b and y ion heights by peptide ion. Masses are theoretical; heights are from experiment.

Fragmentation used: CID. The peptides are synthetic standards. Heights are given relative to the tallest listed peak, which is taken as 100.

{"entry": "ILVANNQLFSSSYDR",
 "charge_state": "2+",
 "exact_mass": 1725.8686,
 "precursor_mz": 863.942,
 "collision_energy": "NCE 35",
 "peak_list": {"290.146": [6, "y2"], "326.244": [6, "b3"], "397.281": [4, "b4"], "453.209": [12, "y3"], "511.324": [4, "b5"], "540.241": [22, "y4"], "608.783": [8, "y10^2+"], "625.367": [5, "b6"], "627.273": [35, "y5"], "665.805": [3, "y11^2+"], "701.323": [15, "y12^2+"], "714.305": [100, "y6"], "750.857": [52, "y13^2+"], "753.425": [12, "b7"], "807.400": [6, "y14^2+"], "974.458": [49, "y8"], "1013.578": [25, "b9"], "1100.610": [11, "b10"], "1102.516": [22, "y9"], "1187.642": [5, "b11"], "1216.559": [27, "y10"], "1274.674": [4, "b12"], "1330.602": [34, "y11"], "1401.639": [48, "y12"], "1437.737": [7, "b13"], "1500.708": [10, "y13"], "1552.764": [8, "b14"]}}

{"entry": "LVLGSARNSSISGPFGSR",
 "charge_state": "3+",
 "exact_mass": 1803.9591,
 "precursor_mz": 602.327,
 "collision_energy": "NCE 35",
 "peak_list": {"213.160": [9, "b2"], "262.151": [2, "y2"], "282.150": [6, "y5^2+"], "310.661": [2, "y6^2+"], "319.172": [2, "y3"], "326.244": [3, "b3"], "349.221": [2, "b7^2+"], "354.177": [4, "y7^2+"], "383.265": [2, "b4"], "406.243": [8, "b8^2+"], "410.719": [5, "y8^2+"], "449.759": [1, "b9^2+"], "454.235": [1, "y9^2+"], "466.241": [4, "y4"], "470.297": [2, "b5"], "493.275": [8, "b10^2+"], "497.751": [2, "y10^2+"], "541.334": [24, "b6"], "549.817": [20, "b11^2+"], "563.294": [19, "y5"], "593.333": [30, "b12^2+"], "620.315": [23, "y6"], "621.844": [9, "b13^2+"], "668.342": [4, "y13^2+"], "697.436": [4, "b7"], "707.347": [29, "y7"], "711.858": [13, "y14^2+"], "740.369": [25, "y15^2+"], "743.904": [3, "b15^2+"], "772.415": [4, "b16^2+"], "796.911": [100, "y16^2+"], "815.931": [2, "b17^2+"], "820.431": [7, "y8"], "846.445": [4, "y17^2+"], "985.543": [5, "b10"], "994.495": [1, "y10"], "1098.627": [3, "b11"], "1242.680": [1, "b13"]}}

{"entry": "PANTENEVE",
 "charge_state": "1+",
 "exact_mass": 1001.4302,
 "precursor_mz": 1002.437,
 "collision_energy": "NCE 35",
 "peak_list": {"384.188": [3, "b4"], "513.230": [15, "b5"], "627.273": [9, "b6"], "720.305": [5, "y6"], "756.316": [50, "b7"], "834.348": [4, "y7"], "855.384": [100, "b8"]}}

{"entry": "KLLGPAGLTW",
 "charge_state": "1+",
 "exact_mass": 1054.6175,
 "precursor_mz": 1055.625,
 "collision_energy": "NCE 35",
 "peak_list": {"355.270": [1, "b3"], "412.292": [4, "b4"], "419.229": [2, "y3"], "476.250": [2, "y4"], "509.345": [30, "b5"], "547.287": [2, "y5"], "580.382": [18, "b6"], "637.403": [19, "b7"], "644.340": [35, "y6"], "701.362": [59, "y7"], "750.487": [95, "b8"], "814.446": [30, "y8"], "851.535": [100, "b9"], "927.530": [26, "y9"]}}

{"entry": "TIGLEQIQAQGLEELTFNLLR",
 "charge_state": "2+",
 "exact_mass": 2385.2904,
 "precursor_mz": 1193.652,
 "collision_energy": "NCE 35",
 "peak_list": {"385.245": [3, "b4"], "401.287": [3, "y3"], "514.287": [6, "b5"], "515.330": [17, "y4"], "624.353": [13, "y10^2+"], "642.346": [2, "b6"], "662.398": [21, "y5"], "752.412": [14, "y13^2+"], "755.430": [21, "b7"], "763.446": [44, "y6"], "816.441": [6, "y14^2+"], "876.530": [35, "y7"], "883.488": [10, "b8"], "937.013": [17, "y16^2+"], "954.525": [30, "b9"], "1001.534": [8, "y17^2+"], "1005.573": [52, "y8"], "1058.076": [25, "y18^2+"], "1082.584": [19, "b10"], "1086.587": [35, "y19^2+"], "1134.615": [52, "y9"], "1139.605": [10, "b11"], "1143.129": [14, "y20^2+"], "1247.699": [10, "y10"], "1252.690": [8, "b12"], "1304.721": [100, "y11"], "1381.732": [27, "b13"], "1432.779": [40, "y12"], "1503.817": [57, "y13"], "1510.775": [14, "b14"], "1623.859": [13, "b15"], "1631.875": [57, "y14"], "1724.906": [3, "b16"], "1744.959": [17, "y15"], "1871.975": [3, "b17"], "1873.018": [5, "y16"], "1986.018": [8, "b18"]}}

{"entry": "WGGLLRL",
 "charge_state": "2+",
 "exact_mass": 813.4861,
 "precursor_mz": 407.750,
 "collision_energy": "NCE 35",
 "peak_list": {"132.102": [15, "y1"], "244.108": [50, "b2"], "286.200": [3, "y5^2+"], "288.203": [17, "y2"], "301.130": [26, "b3"], "314.711": [4, "y6^2+"], "342.203": [50, "b6^2+"], "401.287": [78, "y3"], "414.214": [13, "b4"], "514.371": [18, "y4"], "527.298": [8, "b5"], "571.393": [100, "y5"], "628.414": [79, "y6"], "683.399": [29, "b6"]}}

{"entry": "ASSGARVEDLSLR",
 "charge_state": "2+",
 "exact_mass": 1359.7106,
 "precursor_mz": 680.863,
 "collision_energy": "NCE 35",
 "peak_list": {"366.698": [1, "y6^2+"], "375.235": [2, "y3"], "488.319": [85, "y4"], "530.268": [2, "b6"], "558.312": [2, "y10^2+"], "593.807": [4, "b12^2+"], "601.828": [2, "y11^2+"], "603.346": [10, "y5"], "629.337": [1, "b7"], "645.344": [3, "y12^2+"], "732.389": [5, "y6"], "758.379": [9, "b8"], "831.457": [6, "y7"], "873.406": [100, "b9"], "986.490": [4, "b10"], "987.558": [2, "y8"], "1073.522": [5, "b11"], "1186.606": [8, "b12"]}}